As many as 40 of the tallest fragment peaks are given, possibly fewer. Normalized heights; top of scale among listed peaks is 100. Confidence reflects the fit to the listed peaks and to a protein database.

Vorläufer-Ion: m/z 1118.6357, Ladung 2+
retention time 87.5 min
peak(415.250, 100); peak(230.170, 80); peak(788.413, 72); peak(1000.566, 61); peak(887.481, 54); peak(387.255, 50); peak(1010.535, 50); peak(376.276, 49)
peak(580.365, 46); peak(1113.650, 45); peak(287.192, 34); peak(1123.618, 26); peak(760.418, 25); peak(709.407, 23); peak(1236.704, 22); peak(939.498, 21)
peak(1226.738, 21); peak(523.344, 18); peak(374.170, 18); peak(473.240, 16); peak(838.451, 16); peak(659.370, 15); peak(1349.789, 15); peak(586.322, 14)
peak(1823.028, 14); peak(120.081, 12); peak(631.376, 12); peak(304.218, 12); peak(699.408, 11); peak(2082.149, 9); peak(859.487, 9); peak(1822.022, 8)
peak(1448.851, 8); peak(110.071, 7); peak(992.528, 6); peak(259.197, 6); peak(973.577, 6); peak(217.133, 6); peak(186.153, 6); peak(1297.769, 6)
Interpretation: [+229.1629]-GQPFEVLLIATEEGFK[+229.1629]
Assignment confidence: confident
Close rivals: -
Modified residues: a TMT 6/10/11-plex tag on the N-terminus and a TMT 6/10/11-plex tag on K16; Elemental formula: C99[13C]8H168N20[15N]2O29; Calculated monoisotopic mass: 2235.2557 Da; Mass error: +0.5 ppm; Intensity explained: 96%; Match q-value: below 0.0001; Source protein: Galectin-7 (Lgals7, O54974); Location: 84-99; Observed mass: 2235.257 Da; Order not shown by the fragments: P3-F4
Labelled peaks:
b2 415.250
intact tag 230.170
b5 788.413
b7 1000.566
b6 887.481
a2 387.255
y7 1010.535
y1 376.276
y3 580.365
b8 1113.650
b1 287.192
y8 1123.618
a5 760.418
y4 709.407
y9 1236.704
y6 939.498
b9 1226.738
y2 523.344
internal PFE 374.170
internal PFEV 473.240
y5 838.451
b4 659.370
y10 1349.789
internal PFEVL 586.322
y14 M+1 1823.028
imm(F) 120.081
a4 631.376
internal PFEVLL 699.408
a6 859.487
y14 1822.022
y11 1448.851
y7-H2O 992.528
a1 259.197
b10 1297.769

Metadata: The sample was prepared from Mus musculus. Recorded for this sample: strain: C57BL/6N; sex: male and female mixed in TMT set. Proteins were proteolysed with trypsin. Instrument: Orbitrap Exploris 240 (fragmentation by HCD).